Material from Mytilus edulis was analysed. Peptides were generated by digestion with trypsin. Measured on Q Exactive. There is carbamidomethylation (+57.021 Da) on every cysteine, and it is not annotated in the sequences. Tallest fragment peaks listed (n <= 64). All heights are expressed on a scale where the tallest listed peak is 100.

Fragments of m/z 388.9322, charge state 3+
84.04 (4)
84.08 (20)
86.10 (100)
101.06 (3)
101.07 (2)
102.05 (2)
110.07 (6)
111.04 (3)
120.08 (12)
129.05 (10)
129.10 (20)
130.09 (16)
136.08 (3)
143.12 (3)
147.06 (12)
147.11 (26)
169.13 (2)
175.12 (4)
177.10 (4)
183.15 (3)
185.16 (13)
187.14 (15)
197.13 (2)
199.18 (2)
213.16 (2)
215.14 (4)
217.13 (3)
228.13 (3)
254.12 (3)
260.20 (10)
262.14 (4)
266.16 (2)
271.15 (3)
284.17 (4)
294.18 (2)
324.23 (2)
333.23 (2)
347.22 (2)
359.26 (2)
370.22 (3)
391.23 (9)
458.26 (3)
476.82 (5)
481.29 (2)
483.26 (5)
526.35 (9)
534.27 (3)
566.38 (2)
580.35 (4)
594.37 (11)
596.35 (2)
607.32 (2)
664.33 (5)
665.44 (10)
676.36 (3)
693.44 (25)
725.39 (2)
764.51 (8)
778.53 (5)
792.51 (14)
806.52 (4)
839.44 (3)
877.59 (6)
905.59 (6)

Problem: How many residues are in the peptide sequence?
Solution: The peptide has 10 residues.

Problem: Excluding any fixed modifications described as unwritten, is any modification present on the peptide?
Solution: No modification to report.

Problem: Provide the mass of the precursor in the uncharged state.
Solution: Evaluating 3 × (m/z − 1.00728) gives 1163.775 Da.

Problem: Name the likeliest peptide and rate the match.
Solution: IVNRPLLVLK
P(correct): 0.99
Close rivals: none

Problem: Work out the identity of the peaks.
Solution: 86.10 Imm-L/I, 147.11 y1, 693.44 b6, 84.08 Imm-K-NH3, 129.10 y1-H2O, 130.09 y1-NH3, 185.16 a2, 260.20 y2, 665.44 a6, 526.35 y9²⁺, 905.59 b8, 476.82 y8²⁺, 778.53 a7, 806.52 b7, 580.35 b5, 370.22 internal VNR, 271.15 internal NR, 347.22 b6²⁺, 213.16 b2, 324.23 internal PLL, 481.29 internal NRPL, 359.26 y3

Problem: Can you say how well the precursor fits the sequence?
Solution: Error in ppm: -0.6 (calculated m/z 388.9324).

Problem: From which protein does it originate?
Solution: Fascin (MEDL_43946, A0A8S3TBM3), residues 385 to 394.

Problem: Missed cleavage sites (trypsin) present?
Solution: None.